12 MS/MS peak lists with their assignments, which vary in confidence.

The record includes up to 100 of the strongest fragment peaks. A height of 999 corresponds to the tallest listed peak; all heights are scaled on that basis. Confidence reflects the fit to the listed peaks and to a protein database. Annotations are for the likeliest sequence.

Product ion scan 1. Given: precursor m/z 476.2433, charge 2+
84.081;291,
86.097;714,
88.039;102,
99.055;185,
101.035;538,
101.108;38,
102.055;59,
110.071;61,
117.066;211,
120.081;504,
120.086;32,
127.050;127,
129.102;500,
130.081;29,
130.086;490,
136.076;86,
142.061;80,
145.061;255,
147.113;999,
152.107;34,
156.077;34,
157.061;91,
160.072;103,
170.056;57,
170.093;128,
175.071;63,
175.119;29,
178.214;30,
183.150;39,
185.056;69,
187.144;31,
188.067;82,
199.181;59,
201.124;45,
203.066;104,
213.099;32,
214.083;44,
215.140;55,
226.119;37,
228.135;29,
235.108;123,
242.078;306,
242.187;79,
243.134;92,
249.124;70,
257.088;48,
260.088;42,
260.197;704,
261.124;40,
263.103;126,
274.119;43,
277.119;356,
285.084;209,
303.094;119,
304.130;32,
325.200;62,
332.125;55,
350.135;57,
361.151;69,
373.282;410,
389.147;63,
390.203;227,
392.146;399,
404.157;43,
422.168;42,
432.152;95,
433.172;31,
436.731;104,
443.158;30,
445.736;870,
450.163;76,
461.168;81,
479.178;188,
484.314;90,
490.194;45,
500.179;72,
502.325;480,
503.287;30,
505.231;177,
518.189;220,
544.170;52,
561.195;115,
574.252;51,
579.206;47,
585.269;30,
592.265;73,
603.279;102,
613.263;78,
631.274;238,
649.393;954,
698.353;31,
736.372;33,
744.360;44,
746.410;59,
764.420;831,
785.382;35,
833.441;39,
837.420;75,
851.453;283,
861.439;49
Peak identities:
mz,ion
147.113,y1 +K
260.197,y2 +L
373.282,y3 +I
502.325,y4 +E
649.393,y5 +F
325.200,y5++
764.420,y6 +D
851.453,y7 +S
129.102,y1-H2O
130.086,y1-NH3
242.187,y2-H2O
484.314,y4-H2O
746.410,y6-H2O
833.441,y7-H2O
175.071,int SD-CO
185.056,int SD-H2O
203.066,int SD
215.140,int EI-CO
235.108,int DF-CO
243.134,int EI
249.124,int FE-CO
263.103,int DF
277.119,int FE
332.125,int SDF-H2O
350.135,int SDF
390.203,int FEI
392.146,int DFE
479.178,int SDFE
503.287,int FEIL
505.231,int DFEI
84.081,immonium K-NH3
86.097,immonium L/I
88.039,immonium D
101.108,immonium K
102.055,immonium E
120.081,immonium F
Proposed sequence: (ac)-GSDFEILK as its M+1 isotope [90%]

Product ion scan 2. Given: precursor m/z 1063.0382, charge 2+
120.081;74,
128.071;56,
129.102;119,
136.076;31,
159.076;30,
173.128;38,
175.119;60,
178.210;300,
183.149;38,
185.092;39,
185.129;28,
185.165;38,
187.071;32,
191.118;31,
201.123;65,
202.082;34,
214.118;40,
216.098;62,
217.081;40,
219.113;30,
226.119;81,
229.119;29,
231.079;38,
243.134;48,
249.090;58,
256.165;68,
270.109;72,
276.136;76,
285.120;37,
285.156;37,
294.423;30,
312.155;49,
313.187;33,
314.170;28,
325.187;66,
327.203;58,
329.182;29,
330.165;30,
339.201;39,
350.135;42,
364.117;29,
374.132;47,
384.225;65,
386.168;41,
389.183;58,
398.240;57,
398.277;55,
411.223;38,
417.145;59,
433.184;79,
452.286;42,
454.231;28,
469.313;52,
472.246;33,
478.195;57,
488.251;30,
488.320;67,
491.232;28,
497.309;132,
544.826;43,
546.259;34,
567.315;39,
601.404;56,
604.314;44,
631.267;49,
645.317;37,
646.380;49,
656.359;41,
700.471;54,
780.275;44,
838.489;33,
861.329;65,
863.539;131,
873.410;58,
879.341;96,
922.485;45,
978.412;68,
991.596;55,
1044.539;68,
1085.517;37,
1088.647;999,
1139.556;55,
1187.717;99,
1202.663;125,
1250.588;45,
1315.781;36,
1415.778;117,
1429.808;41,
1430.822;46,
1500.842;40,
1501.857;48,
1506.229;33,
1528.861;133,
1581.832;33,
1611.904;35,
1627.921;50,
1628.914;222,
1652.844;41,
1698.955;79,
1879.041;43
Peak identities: nothing assigned
Proposed sequence: none found

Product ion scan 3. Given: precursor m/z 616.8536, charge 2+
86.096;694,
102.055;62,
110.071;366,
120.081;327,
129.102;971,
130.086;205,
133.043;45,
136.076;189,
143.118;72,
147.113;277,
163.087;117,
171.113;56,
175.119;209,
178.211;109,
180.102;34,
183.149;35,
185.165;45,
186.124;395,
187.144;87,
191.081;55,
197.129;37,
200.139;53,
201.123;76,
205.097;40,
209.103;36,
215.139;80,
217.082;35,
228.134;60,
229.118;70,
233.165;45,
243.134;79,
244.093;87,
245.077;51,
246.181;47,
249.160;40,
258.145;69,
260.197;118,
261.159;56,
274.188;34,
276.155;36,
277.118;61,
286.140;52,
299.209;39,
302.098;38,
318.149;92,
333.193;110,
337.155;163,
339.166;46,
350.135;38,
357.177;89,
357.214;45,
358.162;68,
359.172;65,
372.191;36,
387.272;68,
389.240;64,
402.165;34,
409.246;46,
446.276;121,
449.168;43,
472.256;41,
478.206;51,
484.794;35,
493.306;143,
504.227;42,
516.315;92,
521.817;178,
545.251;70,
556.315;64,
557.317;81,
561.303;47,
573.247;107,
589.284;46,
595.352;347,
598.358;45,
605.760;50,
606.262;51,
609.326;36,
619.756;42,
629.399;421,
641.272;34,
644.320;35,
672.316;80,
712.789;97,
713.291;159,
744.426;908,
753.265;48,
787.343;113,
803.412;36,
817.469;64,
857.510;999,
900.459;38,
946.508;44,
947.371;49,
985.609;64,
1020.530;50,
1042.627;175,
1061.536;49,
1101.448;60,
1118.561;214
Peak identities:
mz,ion
175.119,y1 +R
274.188,y2 +V
387.272,y3 +I
516.315,y4 +E
629.399,y5 +L
744.426,y6 +D
857.510,y7 +I
985.609,y8 +K
493.306,y8++
1042.627,y9 +G
521.817,y9++
484.794,y8-NH3++
299.209,int GKI
357.214,int KID
358.162,int DLE
86.096,immonium L/I
102.055,immonium E
120.081,immonium F
Proposed sequence: (ac)-FGKIDLEIVR as its M+1 isotope [90%]

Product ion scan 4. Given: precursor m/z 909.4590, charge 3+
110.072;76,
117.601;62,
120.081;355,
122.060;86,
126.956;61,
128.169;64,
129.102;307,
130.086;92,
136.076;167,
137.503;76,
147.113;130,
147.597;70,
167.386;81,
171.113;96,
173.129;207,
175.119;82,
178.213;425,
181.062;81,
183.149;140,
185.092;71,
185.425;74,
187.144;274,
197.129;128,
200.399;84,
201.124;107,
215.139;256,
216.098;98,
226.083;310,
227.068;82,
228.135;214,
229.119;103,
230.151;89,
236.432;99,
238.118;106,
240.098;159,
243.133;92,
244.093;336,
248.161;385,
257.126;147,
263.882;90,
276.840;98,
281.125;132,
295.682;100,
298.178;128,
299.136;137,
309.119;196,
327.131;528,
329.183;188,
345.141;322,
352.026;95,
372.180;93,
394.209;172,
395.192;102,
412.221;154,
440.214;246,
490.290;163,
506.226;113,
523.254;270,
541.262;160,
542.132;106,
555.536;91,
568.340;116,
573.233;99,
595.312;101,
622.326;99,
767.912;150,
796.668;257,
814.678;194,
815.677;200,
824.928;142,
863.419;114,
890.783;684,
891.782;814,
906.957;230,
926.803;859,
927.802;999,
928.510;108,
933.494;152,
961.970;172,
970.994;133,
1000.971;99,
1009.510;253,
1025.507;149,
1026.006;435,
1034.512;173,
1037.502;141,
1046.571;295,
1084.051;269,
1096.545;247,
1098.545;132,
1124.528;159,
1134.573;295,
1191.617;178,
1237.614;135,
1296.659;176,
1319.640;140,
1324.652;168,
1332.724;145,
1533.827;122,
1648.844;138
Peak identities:
mz,ion
147.113,y1 +K
248.161,y2 +T
490.290,y4 +EI
933.494,y9
1046.571,y10 +L
1332.724,y13 +GTK
1533.827,y15 +SN
1648.844,y16 +D
824.928,y16++
1034.512,y19++ +QQY
1084.051,y20++ +V
1134.573,y21++ +T
244.093,b2 +EN
345.141,b3 +T
129.102,y1-H2O
130.086,y1-NH3
230.151,y2-H2O
394.209,y8-NH3++
961.970,y18-NH3++
1025.507,y19-H2O++
1026.006,y19-NH3++
226.083,b2-H2O
227.068,b2-NH3
327.131,b3-H2O
440.214,b4-H2O
541.262,b5-H2O
216.098,a2
329.183,int NTI
136.076,immonium Y
Proposed sequence: ENTITVQQYDSNGTKLEGSAVEITK as its M+1 isotope [90%]

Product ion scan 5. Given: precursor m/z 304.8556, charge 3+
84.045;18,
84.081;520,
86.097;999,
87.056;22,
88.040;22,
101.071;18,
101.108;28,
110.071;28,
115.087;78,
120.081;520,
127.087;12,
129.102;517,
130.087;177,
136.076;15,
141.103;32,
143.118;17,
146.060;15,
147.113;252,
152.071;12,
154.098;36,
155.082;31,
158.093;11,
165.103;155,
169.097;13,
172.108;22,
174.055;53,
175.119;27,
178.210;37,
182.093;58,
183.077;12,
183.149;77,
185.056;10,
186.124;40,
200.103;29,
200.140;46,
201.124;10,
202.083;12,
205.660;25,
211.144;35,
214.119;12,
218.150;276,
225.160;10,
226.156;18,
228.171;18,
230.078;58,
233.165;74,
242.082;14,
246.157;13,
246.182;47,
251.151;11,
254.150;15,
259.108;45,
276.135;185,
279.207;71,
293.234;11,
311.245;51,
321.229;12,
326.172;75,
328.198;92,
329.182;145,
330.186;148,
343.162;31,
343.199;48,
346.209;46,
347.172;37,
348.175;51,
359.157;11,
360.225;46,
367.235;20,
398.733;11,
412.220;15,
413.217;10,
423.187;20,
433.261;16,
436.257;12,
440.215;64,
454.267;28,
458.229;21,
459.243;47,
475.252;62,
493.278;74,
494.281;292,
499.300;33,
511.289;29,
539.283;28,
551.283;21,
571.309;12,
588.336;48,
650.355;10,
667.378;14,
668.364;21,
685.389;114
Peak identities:
mz,ion
147.113,y1 +K
246.182,y2 +V
360.225,y3 +N
475.252,y4 +N(deam)
588.336,y5 +L
685.389,y6 +P
343.199,y6++
228.171,b2 +VK
667.378,b6
129.102,y1-H2O
130.087,y1-NH3
458.229,y4-NH3
571.309,y5-NH3
668.364,y6-NH3
398.733,y7-NH3++
211.144,b2-NH3
650.355,b6-NH3
326.172,int PLN(deam)
343.162,int LN(deam)N
440.215,int PLN(deam)N
454.267,int KPLN(deam)
539.283,int PLN(deam)NV
84.081,immonium K-NH3
86.097,immonium L/I
87.056,immonium N
101.108,immonium K
Proposed sequence: VKPLN(deam)NVK [85%] or VKPLNN(deam)VK [10%]
Positional isomers that this scan does not fully resolve.

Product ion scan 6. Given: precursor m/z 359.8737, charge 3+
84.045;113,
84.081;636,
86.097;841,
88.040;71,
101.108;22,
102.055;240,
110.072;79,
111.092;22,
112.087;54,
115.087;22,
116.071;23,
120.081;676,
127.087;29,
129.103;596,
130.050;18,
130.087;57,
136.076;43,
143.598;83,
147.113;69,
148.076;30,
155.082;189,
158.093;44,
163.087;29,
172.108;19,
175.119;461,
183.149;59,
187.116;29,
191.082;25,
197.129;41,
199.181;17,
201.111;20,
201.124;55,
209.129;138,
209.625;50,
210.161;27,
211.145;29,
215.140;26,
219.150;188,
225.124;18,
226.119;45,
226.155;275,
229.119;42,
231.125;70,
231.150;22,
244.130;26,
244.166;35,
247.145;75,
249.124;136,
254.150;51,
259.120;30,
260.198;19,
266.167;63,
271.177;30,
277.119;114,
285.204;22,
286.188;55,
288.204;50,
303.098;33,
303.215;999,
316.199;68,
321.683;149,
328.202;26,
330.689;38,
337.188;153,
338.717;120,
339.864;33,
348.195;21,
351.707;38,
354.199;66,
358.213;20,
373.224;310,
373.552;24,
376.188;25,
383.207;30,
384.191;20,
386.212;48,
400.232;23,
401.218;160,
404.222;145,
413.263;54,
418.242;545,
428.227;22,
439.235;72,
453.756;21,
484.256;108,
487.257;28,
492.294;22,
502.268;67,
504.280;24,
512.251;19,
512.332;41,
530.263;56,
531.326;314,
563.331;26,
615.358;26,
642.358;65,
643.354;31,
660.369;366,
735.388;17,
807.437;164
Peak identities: nothing assigned
Proposed sequence: none found

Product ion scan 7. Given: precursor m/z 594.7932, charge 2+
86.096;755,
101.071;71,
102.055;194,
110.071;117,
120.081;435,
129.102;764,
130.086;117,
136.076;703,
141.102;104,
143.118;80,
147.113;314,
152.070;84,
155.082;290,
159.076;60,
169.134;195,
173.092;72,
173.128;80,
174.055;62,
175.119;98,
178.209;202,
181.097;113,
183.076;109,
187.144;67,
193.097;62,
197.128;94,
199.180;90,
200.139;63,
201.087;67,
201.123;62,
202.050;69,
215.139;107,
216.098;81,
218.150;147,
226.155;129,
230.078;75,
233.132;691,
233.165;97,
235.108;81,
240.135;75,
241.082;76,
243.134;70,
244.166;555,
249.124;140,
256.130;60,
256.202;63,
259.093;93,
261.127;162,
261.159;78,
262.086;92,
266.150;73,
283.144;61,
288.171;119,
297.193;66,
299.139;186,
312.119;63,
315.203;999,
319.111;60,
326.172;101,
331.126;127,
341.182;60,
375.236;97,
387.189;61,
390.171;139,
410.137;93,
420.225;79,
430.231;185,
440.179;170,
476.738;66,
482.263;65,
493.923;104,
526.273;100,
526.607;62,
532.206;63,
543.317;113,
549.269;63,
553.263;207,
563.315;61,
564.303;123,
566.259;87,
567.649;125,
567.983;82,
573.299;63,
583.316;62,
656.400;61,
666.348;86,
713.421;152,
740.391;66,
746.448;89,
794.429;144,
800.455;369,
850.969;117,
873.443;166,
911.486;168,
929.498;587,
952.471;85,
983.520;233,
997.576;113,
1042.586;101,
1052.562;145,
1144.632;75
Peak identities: nothing assigned
Proposed sequence: unidentified

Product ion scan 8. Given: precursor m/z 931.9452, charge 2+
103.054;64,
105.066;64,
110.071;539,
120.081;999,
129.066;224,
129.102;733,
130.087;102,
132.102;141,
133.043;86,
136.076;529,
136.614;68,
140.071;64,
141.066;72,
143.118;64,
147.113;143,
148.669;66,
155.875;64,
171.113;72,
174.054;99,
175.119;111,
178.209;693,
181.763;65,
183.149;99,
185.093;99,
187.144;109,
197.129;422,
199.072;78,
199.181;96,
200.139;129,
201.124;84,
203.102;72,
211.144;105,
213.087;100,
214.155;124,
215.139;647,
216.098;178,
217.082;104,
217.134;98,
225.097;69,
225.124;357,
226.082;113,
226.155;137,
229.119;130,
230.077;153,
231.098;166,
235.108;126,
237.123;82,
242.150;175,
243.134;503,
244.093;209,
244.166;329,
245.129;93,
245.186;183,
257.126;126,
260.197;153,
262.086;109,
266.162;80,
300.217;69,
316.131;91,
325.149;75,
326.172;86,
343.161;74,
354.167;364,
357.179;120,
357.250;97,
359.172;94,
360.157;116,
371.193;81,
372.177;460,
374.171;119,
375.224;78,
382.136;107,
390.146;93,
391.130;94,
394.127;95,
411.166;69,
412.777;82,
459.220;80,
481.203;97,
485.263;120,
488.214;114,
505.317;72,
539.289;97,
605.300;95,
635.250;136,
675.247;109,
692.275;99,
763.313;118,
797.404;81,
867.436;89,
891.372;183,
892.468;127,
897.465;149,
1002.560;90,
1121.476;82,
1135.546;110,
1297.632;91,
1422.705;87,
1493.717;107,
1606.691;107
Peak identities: nothing assigned
Proposed sequence: no reliable match

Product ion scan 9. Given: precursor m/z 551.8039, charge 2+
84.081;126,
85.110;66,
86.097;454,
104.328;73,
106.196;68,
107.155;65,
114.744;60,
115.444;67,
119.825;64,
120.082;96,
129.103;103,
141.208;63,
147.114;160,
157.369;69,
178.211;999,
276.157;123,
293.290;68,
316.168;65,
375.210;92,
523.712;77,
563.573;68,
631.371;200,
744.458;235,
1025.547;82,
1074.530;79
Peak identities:
mz,ion
147.114,y1 +K
276.157,y2 +E
631.371,y5 +EII
744.458,y6 +I
129.103,y1-H2O
84.081,immonium K-NH3
86.097,immonium L/I
Proposed sequence: KN(deam)N(deam)IEIIEK [99%]

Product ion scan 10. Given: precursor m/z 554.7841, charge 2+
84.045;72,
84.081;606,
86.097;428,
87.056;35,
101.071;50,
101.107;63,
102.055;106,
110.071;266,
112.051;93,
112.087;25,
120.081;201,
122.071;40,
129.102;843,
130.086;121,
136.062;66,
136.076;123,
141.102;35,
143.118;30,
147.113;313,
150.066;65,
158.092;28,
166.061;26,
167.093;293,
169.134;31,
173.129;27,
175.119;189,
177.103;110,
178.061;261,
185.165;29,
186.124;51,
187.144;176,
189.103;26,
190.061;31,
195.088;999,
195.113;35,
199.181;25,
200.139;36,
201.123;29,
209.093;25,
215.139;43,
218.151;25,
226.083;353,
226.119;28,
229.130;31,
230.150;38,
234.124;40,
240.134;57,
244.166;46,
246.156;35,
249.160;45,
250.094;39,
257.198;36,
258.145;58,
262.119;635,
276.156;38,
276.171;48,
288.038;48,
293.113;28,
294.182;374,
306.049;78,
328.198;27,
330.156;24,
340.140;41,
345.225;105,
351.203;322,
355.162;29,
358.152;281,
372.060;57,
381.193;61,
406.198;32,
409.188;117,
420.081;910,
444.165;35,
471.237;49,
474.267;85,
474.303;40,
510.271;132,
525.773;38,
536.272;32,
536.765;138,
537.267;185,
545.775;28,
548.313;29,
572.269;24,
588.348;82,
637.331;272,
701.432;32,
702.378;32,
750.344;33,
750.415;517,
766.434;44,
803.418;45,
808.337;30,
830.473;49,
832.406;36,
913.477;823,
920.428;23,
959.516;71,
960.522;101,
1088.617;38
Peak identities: nothing assigned
Proposed sequence: none found

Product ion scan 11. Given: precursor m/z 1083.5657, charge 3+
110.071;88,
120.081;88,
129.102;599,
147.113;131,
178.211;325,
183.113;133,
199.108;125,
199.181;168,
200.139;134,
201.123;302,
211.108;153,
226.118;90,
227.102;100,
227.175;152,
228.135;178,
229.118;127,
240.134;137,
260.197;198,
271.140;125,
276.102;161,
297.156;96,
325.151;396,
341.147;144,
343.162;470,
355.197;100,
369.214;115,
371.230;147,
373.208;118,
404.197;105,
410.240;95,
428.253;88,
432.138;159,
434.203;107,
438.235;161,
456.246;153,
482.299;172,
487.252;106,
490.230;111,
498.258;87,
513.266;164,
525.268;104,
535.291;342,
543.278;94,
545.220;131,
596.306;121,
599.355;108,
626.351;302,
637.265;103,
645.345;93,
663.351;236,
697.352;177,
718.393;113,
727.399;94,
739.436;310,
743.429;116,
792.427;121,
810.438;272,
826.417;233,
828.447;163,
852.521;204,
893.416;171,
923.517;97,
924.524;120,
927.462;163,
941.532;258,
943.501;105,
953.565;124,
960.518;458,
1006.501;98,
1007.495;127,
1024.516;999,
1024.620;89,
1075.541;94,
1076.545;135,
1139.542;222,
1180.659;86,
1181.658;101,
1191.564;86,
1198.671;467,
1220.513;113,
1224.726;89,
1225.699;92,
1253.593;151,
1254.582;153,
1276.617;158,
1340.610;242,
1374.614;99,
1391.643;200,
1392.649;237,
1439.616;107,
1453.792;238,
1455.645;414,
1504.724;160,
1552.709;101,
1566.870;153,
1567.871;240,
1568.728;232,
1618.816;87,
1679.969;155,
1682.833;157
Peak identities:
mz,ion
260.197,y2 +KI
535.291,y4 +M(ox)Q
663.351,y5 +Q
826.417,y6 +Y
927.462,y7 +T
1024.516,y8 +P
1139.542,y9 +D
1253.593,y10 +N
1340.610,y11 +S
1455.645,y12 +D
1568.728,y13 +I
229.118,b2 +EV
343.162,b3 +N
456.246,b4 +L
543.278,b5 +S
828.447,b8 +ATL
941.532,b9 +I
1198.671,b11 +KE
1453.792,b14 +PSA
727.399,b14++
1566.870,b15 +I
1679.969,b16 +I
371.230,y3-NH3
599.355,y5-CH4SO
960.518,y8-CH4SO
1006.501,y8-H2O
1007.495,y8-NH3
1075.541,y9-CH4SO
1276.617,y11-CH4SO
1391.643,y12-CH4SO
1504.724,y13-CH4SO
211.108,b2-H2O
325.151,b3-H2O
438.235,b4-H2O
525.268,b5-H2O
596.306,b6-H2O
697.352,b7-H2O
810.438,b8-H2O
923.517,b9-H2O
1180.659,b11-H2O
718.393,b14-H2O++
201.123,a2
428.253,a4
199.108,int PT
199.181,int LI-CO
200.139,int NL-CO
227.102,int EP
227.175,int LI
228.135,int NL
276.102,int QM(ox)
355.197,int KEP
369.214,int PSAI
373.208,int LSAT
404.197,int M(ox)QK
432.138,int DSND
482.299,int PSAII
490.230,int PTYQ
637.265,int PTYQM(ox)
924.524,b9-H2O isotope
1076.545,y9-CH4SO isotope
1181.658,b11-H2O isotope
1254.582,y10 isotope
1392.649,y12-CH4SO isotope
1567.871,b15 isotope
Proposed sequence: EVNLSATLIKEPSAIIIDSNDPTYQM(ox)QKI as its M+1 isotope [99%]

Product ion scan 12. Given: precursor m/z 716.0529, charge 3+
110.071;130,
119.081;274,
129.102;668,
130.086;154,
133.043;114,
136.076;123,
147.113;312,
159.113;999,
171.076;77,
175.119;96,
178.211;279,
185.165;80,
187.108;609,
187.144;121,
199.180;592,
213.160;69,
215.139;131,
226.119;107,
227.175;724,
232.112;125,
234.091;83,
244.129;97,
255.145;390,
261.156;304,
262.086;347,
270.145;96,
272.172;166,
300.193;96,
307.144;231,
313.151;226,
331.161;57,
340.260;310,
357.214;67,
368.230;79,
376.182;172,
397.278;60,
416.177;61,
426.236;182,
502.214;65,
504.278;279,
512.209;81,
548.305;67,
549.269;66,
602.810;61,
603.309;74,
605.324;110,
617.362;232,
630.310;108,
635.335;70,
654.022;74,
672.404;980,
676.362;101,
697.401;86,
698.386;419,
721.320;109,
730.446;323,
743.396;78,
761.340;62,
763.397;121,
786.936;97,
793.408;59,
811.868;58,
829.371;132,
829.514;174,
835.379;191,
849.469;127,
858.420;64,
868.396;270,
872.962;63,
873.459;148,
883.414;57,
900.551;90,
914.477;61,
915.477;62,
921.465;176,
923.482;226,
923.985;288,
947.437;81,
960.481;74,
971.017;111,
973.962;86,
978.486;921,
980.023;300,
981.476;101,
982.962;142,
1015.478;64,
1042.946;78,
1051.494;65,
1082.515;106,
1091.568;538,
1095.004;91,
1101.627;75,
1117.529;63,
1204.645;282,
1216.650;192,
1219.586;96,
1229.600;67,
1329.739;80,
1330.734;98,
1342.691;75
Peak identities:
mz,ion
147.113,y1 +K
261.156,y2 +N
376.182,y3 +D
504.278,y4 +K
617.362,y5 +I
730.446,y6 +L
829.514,y7 +V
900.551,y8 +A
1101.627,y10 +NS
1216.650,y11 +D
1329.739,y12 +I
786.936,y14++ +DK
872.962,y16++ +GN(deam)
923.482,y17++ +T
980.023,y18++ +L
187.108,b2 +SV
300.193,b3 +L
129.102,y1-H2O
130.086,y1-NH3
244.129,y2-NH3
357.214,y6-NH3++
914.477,y17-H2O++
971.017,y18-H2O++
159.113,a2
397.278,int AVLI
416.177,int GN(deam)DK
873.459,y16++ isotope
923.985,y17++ isotope
1330.734,y12 isotope
Proposed sequence: SVLTGN(deam)DKIDNSAVLIKDNK as its M+1 isotope [99%]

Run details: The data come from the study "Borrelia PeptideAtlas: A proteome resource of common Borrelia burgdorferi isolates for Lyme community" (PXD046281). organism=Borreliella burgdorferi. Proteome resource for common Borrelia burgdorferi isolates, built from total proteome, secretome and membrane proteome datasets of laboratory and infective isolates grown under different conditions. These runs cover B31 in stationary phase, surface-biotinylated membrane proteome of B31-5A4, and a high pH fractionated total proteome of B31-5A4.